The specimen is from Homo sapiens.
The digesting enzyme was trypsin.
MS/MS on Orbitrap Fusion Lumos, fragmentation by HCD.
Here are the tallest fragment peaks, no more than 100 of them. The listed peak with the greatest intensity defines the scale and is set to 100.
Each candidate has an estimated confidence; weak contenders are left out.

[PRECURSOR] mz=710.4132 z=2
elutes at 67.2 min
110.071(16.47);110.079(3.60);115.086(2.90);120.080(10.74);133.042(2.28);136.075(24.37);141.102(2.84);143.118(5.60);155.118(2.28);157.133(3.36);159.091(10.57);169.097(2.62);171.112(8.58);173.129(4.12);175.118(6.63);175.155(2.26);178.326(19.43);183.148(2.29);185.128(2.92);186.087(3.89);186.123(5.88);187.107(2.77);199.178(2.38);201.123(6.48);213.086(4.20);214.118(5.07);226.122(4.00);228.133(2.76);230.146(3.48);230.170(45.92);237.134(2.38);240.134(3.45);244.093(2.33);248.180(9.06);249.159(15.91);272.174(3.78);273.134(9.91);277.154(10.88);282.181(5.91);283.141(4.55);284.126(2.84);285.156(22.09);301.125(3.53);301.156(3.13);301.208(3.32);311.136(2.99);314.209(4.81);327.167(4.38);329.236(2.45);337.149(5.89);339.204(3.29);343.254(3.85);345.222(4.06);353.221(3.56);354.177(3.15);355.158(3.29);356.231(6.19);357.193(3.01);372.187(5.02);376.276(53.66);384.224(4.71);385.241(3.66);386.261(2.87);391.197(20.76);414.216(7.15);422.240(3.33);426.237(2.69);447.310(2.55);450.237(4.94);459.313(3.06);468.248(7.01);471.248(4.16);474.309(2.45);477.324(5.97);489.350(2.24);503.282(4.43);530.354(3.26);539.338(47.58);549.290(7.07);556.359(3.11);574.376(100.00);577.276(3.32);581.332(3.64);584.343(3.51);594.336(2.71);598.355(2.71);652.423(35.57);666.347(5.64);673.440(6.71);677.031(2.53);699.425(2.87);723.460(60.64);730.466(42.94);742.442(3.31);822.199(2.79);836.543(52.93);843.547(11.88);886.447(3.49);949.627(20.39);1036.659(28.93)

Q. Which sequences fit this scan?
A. YLNWIGVPTK[TMT6plex]
Estimated confidence: secure

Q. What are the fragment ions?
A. 574.376 (y3), 376.276 (y1), 230.170 (intact tag), 730.466 (y5), 136.075 (Imm-Y), 391.197 (b3), 249.159 (a2), 843.547 (y6), 277.154 (b2), 159.091 (Imm-W), 414.216 (int(LNW)), 673.440 (y4), 477.324 (y2), 577.276 (b4), 459.313 (y2-H2O), 357.193 (int(WIG))

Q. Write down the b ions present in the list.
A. b2, b3 and b4.

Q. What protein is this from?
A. 6-phosphofructo-2-kinase/fructose-2,6-bisphosphatase 2 (PFKFB2, O60825), residues 61 to 70 (shared; other genes: 1).

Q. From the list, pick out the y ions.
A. y1, y2, y3, y4, y5 and y6.

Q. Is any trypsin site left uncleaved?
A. Missed sites: 0.